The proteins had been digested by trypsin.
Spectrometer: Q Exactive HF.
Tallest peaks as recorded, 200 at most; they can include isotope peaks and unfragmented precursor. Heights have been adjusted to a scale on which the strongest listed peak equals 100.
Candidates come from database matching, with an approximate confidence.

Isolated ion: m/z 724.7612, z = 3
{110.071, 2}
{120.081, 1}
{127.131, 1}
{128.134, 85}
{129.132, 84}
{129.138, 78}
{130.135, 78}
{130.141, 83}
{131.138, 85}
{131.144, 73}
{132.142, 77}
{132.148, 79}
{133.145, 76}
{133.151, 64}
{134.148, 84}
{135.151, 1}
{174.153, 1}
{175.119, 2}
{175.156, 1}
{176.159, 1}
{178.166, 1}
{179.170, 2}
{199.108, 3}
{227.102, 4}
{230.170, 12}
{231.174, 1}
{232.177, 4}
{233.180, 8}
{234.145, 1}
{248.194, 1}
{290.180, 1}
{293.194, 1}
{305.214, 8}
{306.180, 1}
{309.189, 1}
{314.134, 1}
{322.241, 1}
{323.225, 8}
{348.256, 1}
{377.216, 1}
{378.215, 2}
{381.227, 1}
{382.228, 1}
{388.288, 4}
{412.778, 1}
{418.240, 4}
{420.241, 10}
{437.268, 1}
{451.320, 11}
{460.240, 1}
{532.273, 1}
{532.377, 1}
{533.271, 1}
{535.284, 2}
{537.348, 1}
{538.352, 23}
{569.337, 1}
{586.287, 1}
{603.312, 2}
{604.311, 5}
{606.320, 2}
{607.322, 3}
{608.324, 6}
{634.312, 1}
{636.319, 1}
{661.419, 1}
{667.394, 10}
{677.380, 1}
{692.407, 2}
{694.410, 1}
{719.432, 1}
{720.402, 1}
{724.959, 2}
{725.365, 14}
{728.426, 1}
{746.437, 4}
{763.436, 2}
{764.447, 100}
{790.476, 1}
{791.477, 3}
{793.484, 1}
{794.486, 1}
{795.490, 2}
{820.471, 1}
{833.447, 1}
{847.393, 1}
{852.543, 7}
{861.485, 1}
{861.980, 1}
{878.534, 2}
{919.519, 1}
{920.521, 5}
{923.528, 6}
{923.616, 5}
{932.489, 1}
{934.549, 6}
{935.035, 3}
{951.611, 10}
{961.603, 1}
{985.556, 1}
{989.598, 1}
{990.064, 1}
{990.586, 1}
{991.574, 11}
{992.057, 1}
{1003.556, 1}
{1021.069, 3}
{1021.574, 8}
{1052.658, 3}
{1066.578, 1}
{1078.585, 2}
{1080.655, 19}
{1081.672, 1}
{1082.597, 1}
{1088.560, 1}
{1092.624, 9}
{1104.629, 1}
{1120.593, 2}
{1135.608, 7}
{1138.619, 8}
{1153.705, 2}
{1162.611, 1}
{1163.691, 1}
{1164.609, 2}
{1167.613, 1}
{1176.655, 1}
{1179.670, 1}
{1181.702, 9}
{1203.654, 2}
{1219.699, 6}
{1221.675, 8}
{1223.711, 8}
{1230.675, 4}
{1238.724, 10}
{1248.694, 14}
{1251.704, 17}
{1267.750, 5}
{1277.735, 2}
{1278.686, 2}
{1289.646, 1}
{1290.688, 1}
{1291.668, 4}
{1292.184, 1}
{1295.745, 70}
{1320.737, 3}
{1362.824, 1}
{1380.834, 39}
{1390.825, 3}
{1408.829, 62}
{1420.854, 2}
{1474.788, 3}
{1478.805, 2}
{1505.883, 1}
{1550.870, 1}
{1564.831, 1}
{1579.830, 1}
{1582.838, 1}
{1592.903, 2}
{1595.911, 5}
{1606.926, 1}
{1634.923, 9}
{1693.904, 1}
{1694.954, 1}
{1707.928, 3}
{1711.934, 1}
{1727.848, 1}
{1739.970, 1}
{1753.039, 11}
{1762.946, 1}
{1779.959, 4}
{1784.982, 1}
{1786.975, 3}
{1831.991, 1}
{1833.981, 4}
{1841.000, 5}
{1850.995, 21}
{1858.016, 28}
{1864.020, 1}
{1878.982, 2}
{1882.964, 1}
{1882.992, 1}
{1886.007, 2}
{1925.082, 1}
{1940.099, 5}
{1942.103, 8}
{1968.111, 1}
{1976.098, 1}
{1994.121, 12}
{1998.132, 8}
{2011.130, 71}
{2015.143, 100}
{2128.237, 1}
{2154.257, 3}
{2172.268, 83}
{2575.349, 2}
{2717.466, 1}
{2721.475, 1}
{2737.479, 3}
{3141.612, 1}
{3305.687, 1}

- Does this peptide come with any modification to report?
  Yes, a TMTpro tag on the N-terminus, a TMTpro tag on K2 and a TMTpro tag on K12.

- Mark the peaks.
  451.320	y1
538.352	y2
667.394	y3
764.447	y4
934.549	y6
991.574	y7
1092.624	y8
1221.675	y9
1320.737	y10
1753.039	y11
420.241	b1
852.543	b2
951.611	b3
1080.655	b4
1181.702	b5
1238.724	b6
1295.745	b7
1408.829	b8
1505.883	b9
1634.923	b10
861.485	b11^2
746.437	y4-H2O
1203.654	y9-H2O
1163.691	b5-H2O
1277.735	b7-H2O
1390.825	b8-H2O
923.616	a3
1052.658	a4
1153.705	a5
1267.750	a7
1380.834	a8
1606.926	a10
2172.268	precursor
314.134	internal-PES
661.419	internal-K(tmtpro)VE
305.214	whole tag
127.131	tag reporter
128.134	tag reporter
129.132	tag reporter
129.138	tag reporter
130.135	tag reporter
130.141	tag reporter
131.138	tag reporter
131.144	tag reporter
132.142	tag reporter
132.148	tag reporter
133.145	tag reporter
133.151	tag reporter
134.148	tag reporter
135.151	tag reporter
861.980	b11^2 iso1

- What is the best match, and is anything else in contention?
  {"(tmtpro)-DK(tmtpro)VETGGLPESK(tmtpro)": 0.99}

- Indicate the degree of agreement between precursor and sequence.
  theoretical_mz=724.7613; error=-0.1 ppm.

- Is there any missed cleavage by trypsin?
  Cleavage was missed after K2, for a total of 1.

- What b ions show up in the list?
  b1, b2, b3, b4, b5, b6, b7, b8, b9, b10 and b11.